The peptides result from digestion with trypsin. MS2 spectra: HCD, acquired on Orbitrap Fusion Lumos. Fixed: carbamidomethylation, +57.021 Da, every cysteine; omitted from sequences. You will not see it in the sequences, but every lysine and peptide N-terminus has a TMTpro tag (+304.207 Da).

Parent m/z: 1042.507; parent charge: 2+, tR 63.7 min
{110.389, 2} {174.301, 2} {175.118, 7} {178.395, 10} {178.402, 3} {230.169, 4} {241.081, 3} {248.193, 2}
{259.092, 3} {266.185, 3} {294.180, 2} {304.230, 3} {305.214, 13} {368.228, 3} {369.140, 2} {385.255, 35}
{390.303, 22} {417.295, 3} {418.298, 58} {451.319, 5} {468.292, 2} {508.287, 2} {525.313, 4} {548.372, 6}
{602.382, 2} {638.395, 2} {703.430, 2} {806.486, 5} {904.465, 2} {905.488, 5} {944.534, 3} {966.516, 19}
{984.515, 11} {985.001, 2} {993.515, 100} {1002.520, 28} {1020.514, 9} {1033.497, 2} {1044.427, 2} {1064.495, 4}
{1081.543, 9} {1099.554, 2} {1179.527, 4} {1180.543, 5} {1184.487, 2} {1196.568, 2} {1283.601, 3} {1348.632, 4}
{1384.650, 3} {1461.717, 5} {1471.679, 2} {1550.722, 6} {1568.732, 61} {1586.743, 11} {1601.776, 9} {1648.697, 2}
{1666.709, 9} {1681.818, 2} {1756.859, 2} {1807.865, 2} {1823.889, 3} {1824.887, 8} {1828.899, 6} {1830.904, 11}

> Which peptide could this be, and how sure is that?
1. LPSTSDDCPAIGT[+79.9663]PLR, probability 99%

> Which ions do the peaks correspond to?
ion	m/z
y1	175.118
cleaved tag	305.214
y3-NH3	368.228
y3	385.255
a1	390.303
b1	418.298
y4-H3PO4	468.292
y5-H3PO4	525.313
b3	602.382
y6-H3PO4	638.395
b4	703.430
y8-H3PO4	806.486
y8	904.465
b6	905.488
y9-H3PO4	966.516
p-H3PO4++	993.515
b7	1020.514
p-H2O++	1033.497
y9	1064.495
y10-H3PO4	1081.543
y10	1179.527
b8	1180.543
y11-H3PO4	1196.568
y12-H3PO4	1283.601
b10	1348.632
y13-H3PO4	1384.650
b11	1461.717
y14-H3PO4	1471.679
y15-H3PO4	1568.732
b13-H3PO4	1601.776
y15-H2O	1648.697
y15	1666.709

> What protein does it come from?
Mediator of RNA polymerase II transcription subunit 1 (MED1, Q15648), residues 793 to 808.